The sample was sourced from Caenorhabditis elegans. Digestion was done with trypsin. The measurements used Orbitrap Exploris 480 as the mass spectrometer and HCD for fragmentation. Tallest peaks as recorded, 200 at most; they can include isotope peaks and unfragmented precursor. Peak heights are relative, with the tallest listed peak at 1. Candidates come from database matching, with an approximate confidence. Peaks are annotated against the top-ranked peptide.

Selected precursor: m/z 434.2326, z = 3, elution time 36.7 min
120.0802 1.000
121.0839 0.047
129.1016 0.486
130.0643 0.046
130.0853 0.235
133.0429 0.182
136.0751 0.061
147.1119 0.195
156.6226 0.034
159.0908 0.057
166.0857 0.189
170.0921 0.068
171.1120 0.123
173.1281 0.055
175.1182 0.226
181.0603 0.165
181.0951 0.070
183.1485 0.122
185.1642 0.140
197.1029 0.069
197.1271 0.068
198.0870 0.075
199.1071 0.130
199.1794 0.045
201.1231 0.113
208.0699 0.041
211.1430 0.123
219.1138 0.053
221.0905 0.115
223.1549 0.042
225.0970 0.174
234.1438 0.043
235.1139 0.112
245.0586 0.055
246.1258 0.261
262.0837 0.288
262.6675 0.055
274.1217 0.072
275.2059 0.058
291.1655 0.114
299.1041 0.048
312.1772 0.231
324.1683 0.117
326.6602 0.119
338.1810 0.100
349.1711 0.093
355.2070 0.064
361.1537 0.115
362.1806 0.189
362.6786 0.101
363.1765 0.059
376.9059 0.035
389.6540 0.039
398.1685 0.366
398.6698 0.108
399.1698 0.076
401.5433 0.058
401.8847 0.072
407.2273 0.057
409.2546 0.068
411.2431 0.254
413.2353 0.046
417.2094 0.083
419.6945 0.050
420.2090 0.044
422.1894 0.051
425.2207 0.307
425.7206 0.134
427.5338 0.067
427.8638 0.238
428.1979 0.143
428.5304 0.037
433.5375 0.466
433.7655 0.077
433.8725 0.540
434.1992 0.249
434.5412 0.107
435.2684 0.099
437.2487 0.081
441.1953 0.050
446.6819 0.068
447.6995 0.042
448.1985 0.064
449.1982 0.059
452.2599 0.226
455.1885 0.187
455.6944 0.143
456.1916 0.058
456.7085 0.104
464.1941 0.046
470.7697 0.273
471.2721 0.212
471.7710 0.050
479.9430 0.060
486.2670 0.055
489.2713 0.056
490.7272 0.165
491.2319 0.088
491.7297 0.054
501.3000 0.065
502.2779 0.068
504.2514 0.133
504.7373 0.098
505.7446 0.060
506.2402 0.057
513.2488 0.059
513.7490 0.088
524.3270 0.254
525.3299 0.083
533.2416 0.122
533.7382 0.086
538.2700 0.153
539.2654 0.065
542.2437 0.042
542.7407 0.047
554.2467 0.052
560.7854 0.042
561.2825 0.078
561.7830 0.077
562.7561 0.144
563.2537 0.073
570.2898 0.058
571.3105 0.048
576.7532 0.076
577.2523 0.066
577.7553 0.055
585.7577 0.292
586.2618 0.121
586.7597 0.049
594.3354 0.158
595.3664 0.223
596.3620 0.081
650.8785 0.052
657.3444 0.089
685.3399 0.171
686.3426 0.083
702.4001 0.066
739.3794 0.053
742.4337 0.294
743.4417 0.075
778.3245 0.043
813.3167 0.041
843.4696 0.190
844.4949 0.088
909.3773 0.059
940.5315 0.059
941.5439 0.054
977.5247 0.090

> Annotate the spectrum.
* 175.1182 = y1 +R
* 312.1772 = y2 +H
* 411.2431 = y3 +V
* 524.3270 = y4 +L
* 262.6675 = y4^2+
* 595.3664 = y5 +A
* 742.4337 = y6 +F
* 843.4696 = y7 +T
* 940.5315 = y8 +P
* 470.7697 = y8^2+
* 262.0837 = b2 +NM(+15.99)
* 361.1537 = b3 +V
* 413.2353 = y7-H2O^2+
* 198.0870 = b2-CH4SO
* 245.0586 = b2-NH3
* 417.2094 = internal PTFA
* 120.0802 = F immonium
* 121.0839 = F immonium 13C
* 471.2721 = y8^2+ 13C
* 471.7710 = y8^2+ 13C2
* 525.3299 = y4 13C
* 743.4417 = y6 13C

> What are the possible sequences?
NM(+15.99)VPTFALVHR, 0.99

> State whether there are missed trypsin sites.
None present.

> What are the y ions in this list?
y1, y2, y3, y4, y5, y6, y7 and y8.

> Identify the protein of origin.
Sodium/potassium-transporting ATPase subunit alpha (eat-6, Q27461), residues 141 to 151.

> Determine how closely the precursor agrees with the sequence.
Computed m/z 434.2325, giving +0.1 ppm error.